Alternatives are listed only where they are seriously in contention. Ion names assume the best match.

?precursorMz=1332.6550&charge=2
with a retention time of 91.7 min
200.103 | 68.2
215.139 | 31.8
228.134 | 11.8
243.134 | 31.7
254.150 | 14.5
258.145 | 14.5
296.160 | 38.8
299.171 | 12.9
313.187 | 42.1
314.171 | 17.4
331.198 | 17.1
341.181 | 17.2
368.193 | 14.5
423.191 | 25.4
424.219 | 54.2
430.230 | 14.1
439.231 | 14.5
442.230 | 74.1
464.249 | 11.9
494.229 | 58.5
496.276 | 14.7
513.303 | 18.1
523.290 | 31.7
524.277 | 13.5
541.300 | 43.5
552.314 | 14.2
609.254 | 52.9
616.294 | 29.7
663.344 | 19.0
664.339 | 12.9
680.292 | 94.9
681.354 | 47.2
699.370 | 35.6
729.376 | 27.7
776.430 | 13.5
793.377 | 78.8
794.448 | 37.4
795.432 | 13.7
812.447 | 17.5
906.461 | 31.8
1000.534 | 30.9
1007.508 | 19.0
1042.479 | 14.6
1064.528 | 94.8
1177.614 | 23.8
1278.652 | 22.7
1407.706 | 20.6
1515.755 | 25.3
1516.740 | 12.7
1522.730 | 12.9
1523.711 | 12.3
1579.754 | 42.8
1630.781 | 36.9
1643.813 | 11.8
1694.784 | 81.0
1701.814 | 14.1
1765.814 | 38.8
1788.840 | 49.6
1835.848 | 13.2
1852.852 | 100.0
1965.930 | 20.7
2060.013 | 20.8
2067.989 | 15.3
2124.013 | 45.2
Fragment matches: 423.191 (y3) | 494.229 (y4) | 609.254 (y5) | 680.292 (y6) | 793.377 (y7) | 906.461 (y8) | 1007.508 (y9) | 1064.528 (y10) | 1177.614 (y11) | 1278.652 (y12) | 1407.706 (y13) | 1522.730 (y14) | 1579.754 (y15) | 1694.784 (y16) | 1765.814 (y17) | 1852.852 (y18) | 1965.930 (y19) | 2124.013 (y21) | 243.134 (b2) | 314.171 (b3) | 442.230 (b4) | 541.300 (b5) | 699.370 (b7) | 812.447 (b8) | 258.145 (y2-H2O) | 430.230 (y4-CH4SO) | 616.294 (y6-CH4SO) | 729.376 (y7-CH4SO) | 1000.534 (y10-CH4SO) | 1515.755 (y15-CH4SO) | 1630.781 (y16-CH4SO) | 1701.814 (y17-CH4SO) | 1788.840 (y18-CH4SO) | 2060.013 (y21-CH4SO) | 296.160 (b3-H2O) | 424.219 (b4-H2O) | 523.290 (b5-H2O) | 524.277 (b5-NH3) | 681.354 (b7-H2O) | 794.448 (b8-H2O) | 795.432 (b8-NH3) | 215.139 (a2) | 513.303 (a5) | 200.103 (internal AQ) | 228.134 (internal QV) | 299.171 (internal AQV) | 313.187 (internal IAQ)
Candidate peptides:
1. EIAQVGTISAN[Deamidated]GDETIGTIIADAM[Oxidation]EK [almost certain, 99%]
Formula: C111H186N28O45S | Precursor mass error: +4.0 ppm | Bond coverage: 21 of 25 | Source protein: Chaperonin GroEL 2 (groEL2, Q1D2S1) | Position in protein: 142-167 | Organism: Myxococcus xanthus | Measured neutral mass: 2663.295 Da | Order not fixed by the main ion series: E1-I2, G6-T7, M24-K26

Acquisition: Species sampled: Myxococcus xanthus DK 1622. Cells lysed in 2% SLS at 95 °C, reduced (TCEP), alkylated (iodoacetamide), acetone precipitated, trypsin digested, C18 desalted; nanoLC C18 120 min gradient on Q Exactive Plus, data-dependent MS/MS, label-free quantification (iBAQ). The sample: strain: DK1622 derivative. Peptides were generated by digestion with trypsin.